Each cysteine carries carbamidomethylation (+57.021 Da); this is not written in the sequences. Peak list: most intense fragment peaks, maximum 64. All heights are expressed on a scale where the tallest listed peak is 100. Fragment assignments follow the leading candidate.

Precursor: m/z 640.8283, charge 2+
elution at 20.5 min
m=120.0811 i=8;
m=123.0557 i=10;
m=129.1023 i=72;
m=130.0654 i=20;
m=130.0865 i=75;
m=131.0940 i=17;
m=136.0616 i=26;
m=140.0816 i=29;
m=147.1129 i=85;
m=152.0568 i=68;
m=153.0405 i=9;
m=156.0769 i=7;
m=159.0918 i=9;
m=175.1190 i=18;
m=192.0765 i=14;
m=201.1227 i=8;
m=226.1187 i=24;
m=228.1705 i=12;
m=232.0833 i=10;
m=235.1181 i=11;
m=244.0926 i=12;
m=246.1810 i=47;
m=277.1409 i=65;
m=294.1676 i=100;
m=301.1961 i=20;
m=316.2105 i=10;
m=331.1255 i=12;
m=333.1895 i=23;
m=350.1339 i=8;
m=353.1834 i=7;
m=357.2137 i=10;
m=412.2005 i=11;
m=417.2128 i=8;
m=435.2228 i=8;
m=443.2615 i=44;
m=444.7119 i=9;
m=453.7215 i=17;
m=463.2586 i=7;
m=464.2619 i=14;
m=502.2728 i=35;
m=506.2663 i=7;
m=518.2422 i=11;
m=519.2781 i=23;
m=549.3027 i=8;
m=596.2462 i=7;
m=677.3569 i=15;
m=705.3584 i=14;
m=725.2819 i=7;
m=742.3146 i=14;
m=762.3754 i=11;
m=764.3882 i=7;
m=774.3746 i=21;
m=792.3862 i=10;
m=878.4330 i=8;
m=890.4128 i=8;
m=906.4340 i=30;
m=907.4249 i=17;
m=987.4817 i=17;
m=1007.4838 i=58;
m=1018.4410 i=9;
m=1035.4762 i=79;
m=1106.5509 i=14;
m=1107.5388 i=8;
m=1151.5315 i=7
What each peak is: {"y1 +K": 147.1129, "y2 +V": 246.1810, "y6": 762.3754, "y8 +PQ": 987.4817, "b2 +HR": 294.1676, "b4 +PQ": 519.2781, "b5 +W": 705.3584, "b5^2": 353.1834, "b6 +S": 792.3862, "b7 +N": 906.4340, "b7^2": 453.7215, "b8 +E": 1035.4762, "b8^2": 518.2422, "y1-18": 129.1023, "y1-17": 130.0865, "y2-18": 228.1705, "y3-18": 357.2137, "b2-17": 277.1409, "b6-18": 774.3746, "b7-18^2": 444.7119, "b8-17": 1018.4410, "a7": 878.4330, "a8": 1007.4838, "int(PQ)": 226.1187, "int(NE)": 244.0926, "int(SNE)": 331.1255, "int(PQW)": 412.2005, "int(PQWSNE)": 742.3146, "immonium W": 159.0918}
Proposed peptide: HRPQWSNEVK
Probability: 99%
Mods: none; Formula: C56H85N19O16; Theoretical neutral mass: 1279.6422 Da; Precursor mass error: -0.1 ppm; Intensity explained: 62%; Backbone bonds with an ion: 7 of 9; Precursor neutral mass: 1279.642 Da

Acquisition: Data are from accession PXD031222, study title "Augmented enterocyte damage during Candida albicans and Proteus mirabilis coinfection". Species listed for the study: Candida albicans and Proteus mirabilis HI4320. Conditions of this sample: strain: HI4320; medium: KBM cell culture medium; treatment: none (unconditioned medium); time: 5 h. The peptides result from digestion with trypsin. Instrument = Q Exactive HF.